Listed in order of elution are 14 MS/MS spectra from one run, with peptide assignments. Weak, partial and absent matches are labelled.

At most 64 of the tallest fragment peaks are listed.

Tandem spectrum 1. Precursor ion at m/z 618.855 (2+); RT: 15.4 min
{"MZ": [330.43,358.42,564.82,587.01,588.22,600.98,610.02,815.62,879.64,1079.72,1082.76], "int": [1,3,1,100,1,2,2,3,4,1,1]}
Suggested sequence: [TMT6plex]-GAPAM[Oxidation]TSK[TMT6plex]
Confidence: 90%
Other possibilities: none found
Molecular formula: C47[13C]8H95N11[15N]2O16S
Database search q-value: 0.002
Species: Mus musculus
Residues whose order the peaks leave open: G1-A2, P3-K8
Assignments:
330.43 → a2
879.64 → y6

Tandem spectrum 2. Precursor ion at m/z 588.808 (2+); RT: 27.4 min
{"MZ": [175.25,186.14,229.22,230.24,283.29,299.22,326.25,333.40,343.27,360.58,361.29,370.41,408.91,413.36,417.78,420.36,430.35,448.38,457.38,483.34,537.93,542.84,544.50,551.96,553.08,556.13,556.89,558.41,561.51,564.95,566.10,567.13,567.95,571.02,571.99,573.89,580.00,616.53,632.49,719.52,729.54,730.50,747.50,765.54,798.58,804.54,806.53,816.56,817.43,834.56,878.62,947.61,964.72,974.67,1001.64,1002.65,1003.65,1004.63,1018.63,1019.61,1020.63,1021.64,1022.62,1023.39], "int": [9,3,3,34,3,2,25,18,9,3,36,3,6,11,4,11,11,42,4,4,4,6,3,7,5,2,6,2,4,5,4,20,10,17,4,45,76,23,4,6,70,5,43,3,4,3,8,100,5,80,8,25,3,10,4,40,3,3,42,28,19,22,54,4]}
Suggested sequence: [TMT6plex]-MSPAMSPAR
Confidence: 99%
Other possibilities: none found
Molecular formula: C46[13C]4H86N13[15N]O14S2
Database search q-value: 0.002
Species: Mus musculus
Residues whose order the peaks leave open: P7-A8
Assignments:
175.25 → y1
229.22 → y2-NH3
326.25 → y3-NH3
333.40 → a1
343.27 → y3
361.29 → b1
408.91 → y8(2+)
413.36 → y4-NH3
420.36 → a2
430.35 → y4 or b2-H2O
448.38 → b2
561.51 → y5
580.00 → precursor-H2O(2+)
616.53 → b4
632.49 → y6
719.52 → a5
729.54 → y7
730.50 → y7 iso1
747.50 → b5
798.58 → y8-H2O
806.53 → a6
816.56 → y8
817.43 → y8 iso1
834.56 → b6
974.67 → a8
1002.65 → b8
1003.65 → b8 iso1

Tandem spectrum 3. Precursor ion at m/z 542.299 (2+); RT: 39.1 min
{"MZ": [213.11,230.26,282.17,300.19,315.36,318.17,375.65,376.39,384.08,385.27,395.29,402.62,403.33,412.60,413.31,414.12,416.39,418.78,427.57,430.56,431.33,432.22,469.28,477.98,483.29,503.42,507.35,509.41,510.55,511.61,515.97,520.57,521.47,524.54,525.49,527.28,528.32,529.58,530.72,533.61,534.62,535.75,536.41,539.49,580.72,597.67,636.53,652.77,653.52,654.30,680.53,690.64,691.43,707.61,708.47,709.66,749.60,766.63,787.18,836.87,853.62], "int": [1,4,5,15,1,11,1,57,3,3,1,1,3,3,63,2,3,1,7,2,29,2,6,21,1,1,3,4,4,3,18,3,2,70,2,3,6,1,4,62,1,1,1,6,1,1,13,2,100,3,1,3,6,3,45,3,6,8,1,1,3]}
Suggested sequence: [Acetyl]-STSLNYK[TMT6plex]
Confidence: 99%
Other possibilities: none found
Molecular formula: C45[13C]4H79N10[15N]O16
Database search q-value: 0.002
Species: Mus musculus
Residues whose order the peaks leave open: none
Assignments:
300.19 → b3-H2O
318.17 → b3
376.39 → y1
403.33 → a4
413.31 → b4-H2O
414.12 → b4-H2O iso1
427.57 → y5(2+)
431.33 → b4
432.22 → b4 iso1
477.98 → y6(2+)
527.28 → b5-H2O
528.32 → b5-NH3
533.61 → precursor-H2O(2+)
539.49 → y2
636.53 → y3-NH3
653.52 → y3
691.43 → b6-NH3
708.47 → b6
709.66 → b6 iso1
749.60 → y4-NH3
766.63 → y4
853.62 → y5

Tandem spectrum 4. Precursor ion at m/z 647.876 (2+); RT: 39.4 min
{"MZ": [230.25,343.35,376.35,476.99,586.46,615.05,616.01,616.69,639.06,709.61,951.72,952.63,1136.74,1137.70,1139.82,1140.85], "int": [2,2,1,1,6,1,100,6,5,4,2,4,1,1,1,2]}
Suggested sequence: [TMT6plex]-LQDVSM[Oxidation]K[TMT6plex]
Confidence: 90%
Other possibilities: none found
Molecular formula: C50[13C]8H101N11[15N]2O17S
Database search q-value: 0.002
Species: Mus musculus
Residues whose order the peaks leave open: Q2-D3, V4-M6
Assignments:
343.35 → b1
376.35 → y1
586.46 → b3
639.06 → precursor-H2O(2+)
709.61 → y4
952.63 → y6

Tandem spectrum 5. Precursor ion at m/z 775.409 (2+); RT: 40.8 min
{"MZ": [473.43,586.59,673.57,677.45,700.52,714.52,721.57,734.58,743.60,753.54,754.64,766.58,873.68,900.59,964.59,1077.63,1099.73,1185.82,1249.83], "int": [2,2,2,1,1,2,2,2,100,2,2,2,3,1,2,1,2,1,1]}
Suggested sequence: [TMT6plex]-ATALSVTPEM[Oxidation]ER
Confidence: 90%
Other possibilities: none found
Molecular formula: C62[13C]4H113N16[15N]O23S
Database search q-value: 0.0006
Species: Mus musculus
Residues whose order the peaks leave open: A1-A3, V6-T7, P8-E9, M10-R12
Assignments:
473.43 → b3
586.59 → b4
673.57 → b5
677.45 → y5
754.64 → b6-H2O
873.68 → b7
1099.73 → b9

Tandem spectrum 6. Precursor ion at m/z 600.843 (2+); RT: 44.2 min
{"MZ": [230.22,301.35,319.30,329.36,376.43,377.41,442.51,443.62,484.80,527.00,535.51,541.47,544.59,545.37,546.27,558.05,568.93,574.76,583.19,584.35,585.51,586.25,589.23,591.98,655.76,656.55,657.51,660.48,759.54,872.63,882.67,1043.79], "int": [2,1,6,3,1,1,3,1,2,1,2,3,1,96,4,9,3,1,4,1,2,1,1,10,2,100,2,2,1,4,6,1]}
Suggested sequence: [TMT6plex]-VLVDPESGR
Confidence: 99%
Other possibilities: none found
Molecular formula: C49[13C]4H90N13[15N]O17
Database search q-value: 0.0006
Species: Mus musculus
Residues whose order the peaks leave open: P5-E6, S7-R9
Assignments:
319.30 → y3
329.36 → b1
442.51 → b2
443.62 → b2 iso1
541.47 → b3
545.37 → y5
546.27 → y5 iso1
591.98 → precursor-H2O(2+)
656.55 → b4
657.51 → b4 iso1
872.63 → y8
882.67 → b6

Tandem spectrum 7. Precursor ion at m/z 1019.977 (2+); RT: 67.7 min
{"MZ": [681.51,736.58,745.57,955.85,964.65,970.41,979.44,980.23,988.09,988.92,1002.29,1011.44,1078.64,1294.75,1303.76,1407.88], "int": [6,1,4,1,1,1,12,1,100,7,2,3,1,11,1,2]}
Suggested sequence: [TMT6plex]-SFGSQNNNTDIM[Oxidation]FYR
Confidence: 90%
Other possibilities: none found
Molecular formula: C85[13C]4H132N23[15N]O29S
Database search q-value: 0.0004
Species: Mus musculus
Residues whose order the peaks leave open: S1-Q5, T9-D10, M12-R15
Assignments:
736.58 → b5
745.57 → y5
964.65 → b7
1078.64 → b8
1294.75 → b10
1303.76 → y10
1407.88 → b11

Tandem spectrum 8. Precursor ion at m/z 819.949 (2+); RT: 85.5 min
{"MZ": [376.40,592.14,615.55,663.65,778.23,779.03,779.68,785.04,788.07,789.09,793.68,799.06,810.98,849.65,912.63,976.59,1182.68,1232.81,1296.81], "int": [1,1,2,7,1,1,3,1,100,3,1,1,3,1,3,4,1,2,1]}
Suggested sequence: [TMT6plex]-INWM[Oxidation]ADSSLK[TMT6plex]
Confidence: 90%
Other possibilities: none found
Molecular formula: C67[13C]8H121N15[15N]2O21S
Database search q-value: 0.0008
Species: Mus musculus
Residues whose order the peaks leave open: I1-D6, S7-L9
Assignments:
376.40 → y1
615.55 → a3
663.65 → y4
810.98 → precursor-H2O(2+)
976.59 → b6

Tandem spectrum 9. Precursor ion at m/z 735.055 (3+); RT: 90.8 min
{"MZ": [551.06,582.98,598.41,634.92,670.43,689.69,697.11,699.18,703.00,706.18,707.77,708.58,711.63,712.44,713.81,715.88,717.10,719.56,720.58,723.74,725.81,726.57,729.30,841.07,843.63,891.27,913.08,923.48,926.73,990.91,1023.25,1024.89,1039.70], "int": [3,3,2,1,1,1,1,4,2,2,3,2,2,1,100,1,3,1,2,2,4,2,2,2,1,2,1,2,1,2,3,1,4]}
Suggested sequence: [TMT6plex]-EAFSLFDRTPTGEM[Oxidation]K[TMT6plex]
Confidence: 60%
Other possibilities: anything else - 40%
Assignments:
582.98 → y8(2+)
713.81 → y10(2+)
1039.70 → b7

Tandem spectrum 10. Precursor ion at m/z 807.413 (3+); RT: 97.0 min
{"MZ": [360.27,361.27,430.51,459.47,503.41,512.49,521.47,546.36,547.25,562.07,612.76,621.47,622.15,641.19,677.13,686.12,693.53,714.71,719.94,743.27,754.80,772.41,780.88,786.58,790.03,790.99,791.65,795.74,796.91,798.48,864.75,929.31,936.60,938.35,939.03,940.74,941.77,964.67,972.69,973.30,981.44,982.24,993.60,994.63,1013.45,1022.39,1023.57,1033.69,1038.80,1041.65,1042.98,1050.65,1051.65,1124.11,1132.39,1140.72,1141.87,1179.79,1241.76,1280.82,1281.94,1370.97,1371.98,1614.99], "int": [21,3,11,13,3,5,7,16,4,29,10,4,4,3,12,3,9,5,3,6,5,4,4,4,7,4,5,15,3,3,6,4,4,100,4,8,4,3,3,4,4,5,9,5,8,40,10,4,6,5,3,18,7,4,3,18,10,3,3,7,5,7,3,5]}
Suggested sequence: [TMT6plex]-SLPGGLDATVTEGGENFSVGQR
Confidence: 99%
Other possibilities: none found
Molecular formula: C100[13C]4H167N28[15N]O37
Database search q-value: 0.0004
Species: Mus musculus
Residues whose order the peaks leave open: S1-L2, P3-L6, D7-A8, E15-N16, G20-R22
Assignments:
360.27 → y3
361.27 → y3 iso1
430.51 → b2
459.47 → y4
546.36 → y5
547.25 → y5 iso1
612.76 → b11-H2O(2+)
621.47 → b11(2+)
641.19 → y12(2+)
677.13 → b12-H2O(2+)
686.12 → b12(2+)
693.53 → y6
714.71 → b13(2+)
743.27 → b14(2+)
754.80 → b6
864.75 → b16(2+)
936.60 → y8
938.35 → b17(2+)
940.74 → b8
941.77 → b8 iso1
972.69 → b18-H2O(2+)
993.60 → y9
994.63 → y9 iso1
1022.39 → b19-H2O(2+)
1033.69 → y10-NH3
1041.65 → b9
1050.65 → y10
1051.65 → y10 iso1
1140.72 → b10
1141.87 → b10 iso1
1179.79 → y11
1241.76 → b11
1280.82 → y12
1281.94 → y12 iso1
1370.97 → b12
1371.98 → b12 iso1

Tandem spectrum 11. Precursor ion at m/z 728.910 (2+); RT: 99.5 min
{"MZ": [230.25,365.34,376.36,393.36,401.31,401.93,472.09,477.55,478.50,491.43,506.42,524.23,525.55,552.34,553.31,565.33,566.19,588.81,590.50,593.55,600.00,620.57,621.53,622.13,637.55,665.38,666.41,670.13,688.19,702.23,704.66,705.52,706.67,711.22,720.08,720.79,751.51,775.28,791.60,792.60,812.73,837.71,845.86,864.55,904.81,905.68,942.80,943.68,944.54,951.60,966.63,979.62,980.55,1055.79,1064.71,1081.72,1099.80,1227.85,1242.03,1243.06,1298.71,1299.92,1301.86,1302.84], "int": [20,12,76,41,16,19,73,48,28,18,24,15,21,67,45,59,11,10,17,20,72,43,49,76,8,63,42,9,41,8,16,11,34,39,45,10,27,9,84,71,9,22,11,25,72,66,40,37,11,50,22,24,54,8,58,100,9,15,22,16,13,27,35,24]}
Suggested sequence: [TMT6plex]-YLSLMEDK[TMT6plex]
Confidence: 99%
Other possibilities: none found
Molecular formula: C60[13C]8H111N11[15N]2O19S
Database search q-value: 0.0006
Species: Mus musculus
Residues whose order the peaks leave open: none
Assignments:
365.34 → a1
376.36 → y1
393.36 → b1
491.43 → y2
506.42 → b2
565.33 → a3
593.55 → b3
620.57 → y3
706.67 → b4
720.08 → precursor-H2O(2+)
751.51 → y4
837.71 → b5
864.55 → y5
951.60 → y6
966.63 → b6
1064.71 → y7
1081.72 → b7

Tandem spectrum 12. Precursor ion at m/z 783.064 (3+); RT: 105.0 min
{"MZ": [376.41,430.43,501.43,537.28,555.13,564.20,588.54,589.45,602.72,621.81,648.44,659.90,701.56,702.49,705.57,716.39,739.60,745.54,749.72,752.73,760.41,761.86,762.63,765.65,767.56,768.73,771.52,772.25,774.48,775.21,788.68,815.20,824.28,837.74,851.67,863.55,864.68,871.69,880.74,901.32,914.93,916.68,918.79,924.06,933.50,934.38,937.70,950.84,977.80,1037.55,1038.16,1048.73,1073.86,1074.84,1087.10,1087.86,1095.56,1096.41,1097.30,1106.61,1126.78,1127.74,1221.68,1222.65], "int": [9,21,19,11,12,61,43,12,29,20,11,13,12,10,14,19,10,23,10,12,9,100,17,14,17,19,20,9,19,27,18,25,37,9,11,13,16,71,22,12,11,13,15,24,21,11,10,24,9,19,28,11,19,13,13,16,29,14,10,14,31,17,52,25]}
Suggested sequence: [TMT6plex]-VSC[Carbamidomethyl]EASGDADPLQSLSAGVVR
Confidence: 99%
Other possibilities: none found
Molecular formula: C94[13C]4H164N27[15N]O36S
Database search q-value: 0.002
Residues whose order the peaks leave open: V1-S6, G7-A9, G18-V19
Assignments:
430.43 → y4
501.43 → y5
564.20 → y11(2+)
588.54 → y6
589.45 → y6 iso1
621.81 → y12(2+)
659.90 → b11(2+)
701.56 → y7
705.57 → b4 or y14-H2O(2+)
716.39 → b12(2+)
771.52 → y8-NH3 or b13-H2O(2+)
788.68 → y8
824.28 → b14(2+)
863.55 → b6
871.69 → b15-H2O(2+)
880.74 → b15(2+)
916.68 → y9
924.06 → b16(2+)
1037.55 → b19(2+)
1087.10 → b20(2+)
1106.61 → b9
1126.78 → y11
1127.74 → y11 iso1
1221.68 → b10
1222.65 → b10 iso1

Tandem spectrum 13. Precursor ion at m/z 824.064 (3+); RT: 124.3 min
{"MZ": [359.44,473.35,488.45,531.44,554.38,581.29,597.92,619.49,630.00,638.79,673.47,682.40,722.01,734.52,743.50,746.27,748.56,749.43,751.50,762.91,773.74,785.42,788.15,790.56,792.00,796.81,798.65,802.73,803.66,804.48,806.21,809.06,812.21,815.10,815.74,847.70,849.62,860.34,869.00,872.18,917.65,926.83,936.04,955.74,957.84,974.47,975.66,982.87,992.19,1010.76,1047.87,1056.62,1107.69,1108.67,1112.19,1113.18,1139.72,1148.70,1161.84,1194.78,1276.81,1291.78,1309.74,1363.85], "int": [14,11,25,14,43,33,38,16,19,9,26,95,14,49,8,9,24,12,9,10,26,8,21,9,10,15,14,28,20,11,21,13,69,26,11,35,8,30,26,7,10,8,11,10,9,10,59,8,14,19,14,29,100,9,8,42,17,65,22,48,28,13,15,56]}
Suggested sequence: [TMT6plex]-SLTNQSDWDSPYLDMELAR
Confidence: 99%
Other possibilities: none found
Molecular formula: C104[13C]4H165N26[15N]O37S
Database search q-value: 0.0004
Species: Mus musculus
Residues whose order the peaks leave open: S1-T3, N4-Q5
Assignments:
359.44 → y3
488.45 → y4
531.44 → b3
554.38 → y9(2+)
597.92 → y10(2+)
619.49 → y5
630.00 → b9-H2O(2+)
673.47 → b10-H2O(2+)
682.40 → b10(2+)
722.01 → b11-H2O(2+)
734.52 → y6
748.56 → y12(2+)
773.74 → b5
806.21 → y13(2+)
847.70 → y7
849.62 → y14(2+)
860.34 → b13-H2O(2+)
917.65 → b14-H2O(2+)
926.83 → b14(2+)
975.66 → b7
992.19 → b15(2+)
1010.76 → y8
1047.87 → b16-H2O(2+)
1056.62 → b16(2+)
1107.69 → y9
1108.67 → y9 iso1
1113.18 → b17(2+)
1139.72 → b18-H2O(2+)
1148.70 → b18(2+)
1161.84 → b8
1194.78 → y10
1276.81 → b9
1291.78 → y11-H2O
1309.74 → y11
1363.85 → b10

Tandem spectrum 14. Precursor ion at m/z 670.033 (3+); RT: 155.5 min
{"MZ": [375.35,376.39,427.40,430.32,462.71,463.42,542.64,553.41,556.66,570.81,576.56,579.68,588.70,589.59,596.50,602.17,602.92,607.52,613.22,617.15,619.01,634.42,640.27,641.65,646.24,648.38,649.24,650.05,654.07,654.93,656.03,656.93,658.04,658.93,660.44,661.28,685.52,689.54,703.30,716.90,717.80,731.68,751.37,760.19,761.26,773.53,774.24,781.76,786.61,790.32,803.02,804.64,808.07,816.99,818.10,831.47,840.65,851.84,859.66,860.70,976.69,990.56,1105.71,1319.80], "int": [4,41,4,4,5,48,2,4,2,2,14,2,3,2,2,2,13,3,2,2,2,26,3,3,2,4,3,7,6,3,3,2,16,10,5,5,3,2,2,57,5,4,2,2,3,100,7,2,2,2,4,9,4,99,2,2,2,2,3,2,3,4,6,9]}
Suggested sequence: [TMT6plex]-SLDWQMDVDLLSK[TMT6plex]
Confidence: 99%
Other possibilities: none found
Molecular formula: C84[13C]8H148N18[15N]2O27S
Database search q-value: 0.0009
Species: Mus musculus
Residues whose order the peaks leave open: S1-W4
Assignments:
376.39 → y1
463.42 → y2
553.41 → b7(2+)
576.56 → y3
602.92 → b8(2+)
660.44 → b9(2+)
689.54 → y4
716.90 → b10(2+)
731.68 → b4
773.53 → b11(2+)
804.64 → y5
808.07 → b12-H2O(2+)
816.99 → b12(2+)
859.66 → b5
990.56 → b6
1105.71 → b7
1319.80 → b9

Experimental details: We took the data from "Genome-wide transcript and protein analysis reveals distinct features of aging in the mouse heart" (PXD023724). The sample material stems from Mus musculus. Cross-sectional aging study of hearts from genetically diverse Diversity Outbred mice at 6, 12 and 18 months of age, combining transcriptome and TMT proteome data to find age-related changes and genetic loci modulating them. Ten mice of mixed age and sex were labelled per TMT 10-plex batch, and each batch was fractionated. Recorded for this sample: strain: Diversity Outbred; material: heart; mixed in run: 10 mice of ages 6, 12 and 18 months, both sexes. The peptides come from proteins digested with trypsin. Note that the data were acquired on Orbitrap Fusion with CID fragmentation. Expect fragment mass errors of up to 0.5 m/z.